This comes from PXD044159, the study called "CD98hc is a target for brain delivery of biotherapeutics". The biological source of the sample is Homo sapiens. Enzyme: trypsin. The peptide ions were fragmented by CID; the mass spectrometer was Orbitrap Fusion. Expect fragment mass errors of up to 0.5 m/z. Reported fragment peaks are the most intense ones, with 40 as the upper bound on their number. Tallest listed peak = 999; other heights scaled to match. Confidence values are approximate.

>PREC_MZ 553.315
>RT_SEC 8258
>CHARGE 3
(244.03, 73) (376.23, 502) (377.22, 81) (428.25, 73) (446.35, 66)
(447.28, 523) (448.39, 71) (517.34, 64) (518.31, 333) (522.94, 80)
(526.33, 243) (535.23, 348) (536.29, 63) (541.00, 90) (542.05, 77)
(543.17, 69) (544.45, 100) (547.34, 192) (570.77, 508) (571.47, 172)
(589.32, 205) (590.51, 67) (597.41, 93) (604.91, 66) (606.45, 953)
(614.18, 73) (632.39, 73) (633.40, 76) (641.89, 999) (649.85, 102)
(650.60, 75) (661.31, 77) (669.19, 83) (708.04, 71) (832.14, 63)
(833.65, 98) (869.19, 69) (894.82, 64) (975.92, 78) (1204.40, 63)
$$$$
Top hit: DQIAQLEASLAAAK[TMT6plex] [almost certain, 99%]
Elemental formula: C69[13C]4H125N18[15N]O24
Explained intensity: 76%
Cleavages seen: 7 of 13
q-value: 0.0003
Source protein: Lamin-B1 (LMNB1, P20700)
Organism: Homo sapiens
Measured neutral mass: 1656.923 Da
Stretches of unproven order: D1-Q2, I3-A4, Q5-L6, E7-L10
Peak identities: b13++ 641.89, b12++ 606.45, y2 447.28, b11++ 570.77, y1 376.23, b10++ 535.23, y3 518.31, b10-H2O++ 526.33, y4 589.32, p-H2O+++ 547.34, b12-H2O++ 597.41, b6 669.19, y1 13C 377.22, b4 428.25, b2 244.03, y12++ 708.04, y2 13C 448.39, y4 13C 590.51